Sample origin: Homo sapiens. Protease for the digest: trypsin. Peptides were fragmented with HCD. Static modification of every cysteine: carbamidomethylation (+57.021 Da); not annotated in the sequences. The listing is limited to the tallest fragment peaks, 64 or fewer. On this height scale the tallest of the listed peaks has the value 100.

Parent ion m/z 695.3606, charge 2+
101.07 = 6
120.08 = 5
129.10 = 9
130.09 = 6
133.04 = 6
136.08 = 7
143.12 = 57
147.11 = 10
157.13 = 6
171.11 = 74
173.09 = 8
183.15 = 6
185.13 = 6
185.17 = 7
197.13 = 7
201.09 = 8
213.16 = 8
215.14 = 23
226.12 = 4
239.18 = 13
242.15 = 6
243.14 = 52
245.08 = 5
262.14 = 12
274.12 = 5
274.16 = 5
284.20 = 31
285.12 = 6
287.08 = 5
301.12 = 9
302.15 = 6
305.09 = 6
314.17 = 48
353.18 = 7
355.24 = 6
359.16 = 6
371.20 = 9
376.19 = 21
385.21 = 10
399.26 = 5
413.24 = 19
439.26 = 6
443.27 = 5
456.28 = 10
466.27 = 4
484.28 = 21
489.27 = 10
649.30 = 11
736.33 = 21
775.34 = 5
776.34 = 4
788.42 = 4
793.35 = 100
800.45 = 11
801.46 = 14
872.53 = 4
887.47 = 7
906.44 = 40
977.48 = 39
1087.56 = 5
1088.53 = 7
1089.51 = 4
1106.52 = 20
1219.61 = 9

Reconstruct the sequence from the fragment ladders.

Precursor record: m/z 695.3606 | charge 2+ | neutral mass 1388.707 Da.

y series, read from the C-terminus, beginning at water plus a proton (19.018):
y1 147.11: +128.09 = K
y2 262.14: +115.03 = a gap consistent with D
y3 376.19: +114.05 = N
y4 489.27: +113.08 = L/I
y5 649.30: +160.03 = C(+57.02)
y6 736.33: +87.03 = S
y7 793.35: +57.02 = G
y8 906.44: +113.09 = L/I
y9 977.48: +71.04 = A
y10 1106.52: +129.04 = E
y11 1219.61: +113.09 = L/I
Taking the last y ion from MH+ leaves 170.10 = a mass that would fit A + V, or G + L/I

Here is the b series, read from the N-terminus and starting from a proton (1.007):
b2 171.11: +170.10 = a mass that would fit A + V, or G + L/I
b3 284.20: +113.09 = L/I
b4 413.24: +129.04 = E
b5 484.28: +71.04 = A

Reading, N- to C-terminus: {170.10}LEALGSCLN{115.03}K (unresolved stretches are given as masses). L stands for leucine or isoleucine, which have the same mass.

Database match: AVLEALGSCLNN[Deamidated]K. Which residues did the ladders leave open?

170.10 = AV (calculated 170.106)
115.03 = N[Deamidated] (calculated 115.027)
The peptide's calculated mass is 1388.697 Da.

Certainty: confident
Ion assignments: 147.11 (y1), 262.14 (y2), 376.19 (y3), 489.27 (y4), 649.30 (y5), 736.33 (y6), 793.35 (y7), 906.44 (y8), 977.48 (y9), 1106.52 (y10), 1219.61 (y11), 171.11 (b2), 284.20 (b3), 413.24 (b4), 484.28 (b5), 129.10 (y1-H2O), 130.09 (y1-NH3), 359.16 (y3-NH3), 775.34 (y7-H2O), 776.34 (y7-NH3), 466.27 (b5-H2O), 143.12 (a2), 456.28 (a5), 157.13 (int. AL-CO), 173.09 (int. EA-CO), 185.13 (int. AL), 185.17 (int. VL-CO), 201.09 (int. EA), 213.16 (int. VL), 215.14 (int. LE-CO), 242.15 (int. ALG), 243.14 (int. LE), 274.12 (int. CL), 287.08 (int. GSC-H2O), 305.09 (int. GSC), 314.17 (int. LEA), 371.20 (int. EALG), 133.04 (C(cam) immonium)